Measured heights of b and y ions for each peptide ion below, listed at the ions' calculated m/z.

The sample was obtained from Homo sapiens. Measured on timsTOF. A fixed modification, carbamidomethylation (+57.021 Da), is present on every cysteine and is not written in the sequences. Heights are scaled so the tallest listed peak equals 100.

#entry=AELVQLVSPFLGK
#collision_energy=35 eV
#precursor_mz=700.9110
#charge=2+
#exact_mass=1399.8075
Peak | MZ | height | annotation
1 | 747.440 | 100 | y7+
2 | 648.372 | 70 | y6+
3 | 314.171 | 64 | b3+
4 | 988.583 | 56 | y9+
5 | 654.382 | 54 | b6+
6 | 860.524 | 43 | y8+
7 | 413.239 | 39 | b4+
8 | 464.287 | 36 | y4+
9 | 753.451 | 26 | b7+
10 | 541.298 | 22 | b5+
11 | 1200.735 | 22 | y11+
12 | 1087.651 | 16 | y10+
13 | 561.340 | 16 | y5+
14 | 1197.688 | 14 | b11+
15 | 201.087 | 14 | b2+
16 | 937.535 | 14 | b9+
17 | 1084.604 | 10 | b10+
18 | 317.218 | 8 | y3+
19 | 840.483 | 8 | b8+

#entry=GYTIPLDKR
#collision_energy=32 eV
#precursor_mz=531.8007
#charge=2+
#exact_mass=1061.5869
Peak | MZ | height | annotation
1 | 628.378 | 100 | y5+
2 | 322.140 | 72 | b3+
3 | 303.214 | 31 | y2+
4 | 531.325 | 22 | y4+
5 | 435.224 | 18 | b4+
6 | 645.361 | 14 | b6+
7 | 741.462 | 14 | y6+
8 | 842.509 | 14 | y7+
9 | 221.092 | 13 | b2+
10 | 418.241 | 11 | y3+

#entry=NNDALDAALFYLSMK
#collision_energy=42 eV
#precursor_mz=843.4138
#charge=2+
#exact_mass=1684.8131
Peak | MZ | height | annotation
1 | 788.401 | 100 | y6+
2 | 1158.586 | 91 | y10+
3 | 344.120 | 83 | b3+
4 | 415.157 | 77 | b4+
5 | 972.522 | 65 | y8+
6 | 528.241 | 61 | b5+
7 | 641.333 | 52 | y5+
8 | 478.269 | 50 | y4+
9 | 229.093 | 43 | b2+
10 | 643.268 | 40 | b6+
11 | 785.342 | 39 | b8+
12 | 1043.559 | 35 | y9+
13 | 901.485 | 33 | y7+
14 | 278.153 | 31 | y2+
15 | 714.305 | 29 | b7+
16 | 1208.558 | 23 | b11+
17 | 1571.777 | 20 | y14+
18 | 365.185 | 19 | y3+
19 | 1342.708 | 17 | y12+
20 | 1271.670 | 16 | y11+
21 | 1045.495 | 15 | b10+
22 | 898.427 | 14 | b9+
23 | 1457.734 | 14 | y13+

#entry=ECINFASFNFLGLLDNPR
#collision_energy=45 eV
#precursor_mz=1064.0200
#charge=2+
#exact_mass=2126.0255
Peak | MZ | height | annotation
1 | 664.276 | 100 | b5+
2 | 517.208 | 89 | b4+
3 | 272.172 | 81 | y2+
4 | 501.242 | 78 | y4+
5 | 969.413 | 56 | b8+
6 | 403.165 | 53 | b3+
7 | 727.410 | 51 | y6+
8 | 897.515 | 51 | y8+
9 | 614.326 | 50 | y5+
10 | 735.313 | 49 | b6+
11 | 1044.584 | 42 | y9+
12 | 784.431 | 36 | y7+
13 | 822.345 | 26 | b7+
14 | 1158.627 | 25 | y10+

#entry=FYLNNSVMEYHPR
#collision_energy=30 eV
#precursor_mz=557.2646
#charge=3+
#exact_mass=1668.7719
Peak | MZ | height | annotation
1 | 680.327 | 100 | y11++
2 | 566.764 | 98 | y9++
3 | 311.139 | 92 | b2+
4 | 832.377 | 60 | y6+
5 | 739.341 | 56 | b6+
6 | 838.409 | 54 | b7+
7 | 572.294 | 53 | y4+
8 | 409.231 | 31 | y3+

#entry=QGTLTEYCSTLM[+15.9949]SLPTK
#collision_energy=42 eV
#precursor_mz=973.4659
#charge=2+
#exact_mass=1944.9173
Peak | MZ | height | annotation
1 | 345.213 | 100 | y3+
2 | 1316.622 | 86 | y11+
3 | 805.449 | 78 | y7+
4 | 993.529 | 45 | y9+
5 | 1153.559 | 44 | y10+
6 | 906.496 | 36 | y8+